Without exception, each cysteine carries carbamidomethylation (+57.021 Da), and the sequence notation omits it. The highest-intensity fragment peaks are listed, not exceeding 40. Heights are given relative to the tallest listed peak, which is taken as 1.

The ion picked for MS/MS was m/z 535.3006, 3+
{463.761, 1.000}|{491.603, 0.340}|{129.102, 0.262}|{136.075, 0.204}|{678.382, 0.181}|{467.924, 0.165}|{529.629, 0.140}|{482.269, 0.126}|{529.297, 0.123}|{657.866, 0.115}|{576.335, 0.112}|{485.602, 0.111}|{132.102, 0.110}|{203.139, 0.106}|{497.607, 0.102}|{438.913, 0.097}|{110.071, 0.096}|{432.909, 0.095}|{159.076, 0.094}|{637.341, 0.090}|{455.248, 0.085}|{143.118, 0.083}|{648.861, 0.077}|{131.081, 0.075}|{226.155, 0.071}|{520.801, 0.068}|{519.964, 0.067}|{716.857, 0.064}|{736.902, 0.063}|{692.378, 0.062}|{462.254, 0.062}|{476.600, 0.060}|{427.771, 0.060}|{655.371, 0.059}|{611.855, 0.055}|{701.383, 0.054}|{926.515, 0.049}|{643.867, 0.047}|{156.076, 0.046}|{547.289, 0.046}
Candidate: RQLREKDPKYSAL (confidence 0.90)
Modified residues: none
Elemental formula: C70H118N22O21
Monoisotopic mass: 1602.8842 Da
Explained intensity: 56%
Bonds covered: 5 of 12
Protein: Transmembrane protein 205 (TMEM205, Q6UW68)
Residues: 141-153
Organism: Homo sapiens
Measured neutral mass: 1602.880 Da
What each peak is:
463.76  b7²⁺
136.08  imm Y
678.38  y6
529.63  precursor-NH3³⁺
529.30  precursor-H2O³⁺
657.87  b10²⁺
576.34  b9²⁺
132.10  y1
203.14  y2
159.08  int SA
455.25  b7-NH3²⁺
648.86  b10-H2O²⁺
131.08  int SA-CO
226.16  int PK
736.90  b12²⁺
692.38  b11-H2O²⁺
701.38  b11²⁺
926.52  b7
547.29  int PKYSA

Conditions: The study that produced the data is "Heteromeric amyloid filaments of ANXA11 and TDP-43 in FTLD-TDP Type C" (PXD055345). In terms of species, the sample is from Homo sapiens. Recorded for this sample: material: prefrontal cortex, sarkosyl-insoluble filament extract; clinical group: FTLD-TDP type C; extract: sarkosyl-insoluble, chymotrypsin digest; fraction: 3. Protein digestion was performed with chymotrypsin. Mass spectrometer Q Exactive Plus, fragmentation HCD.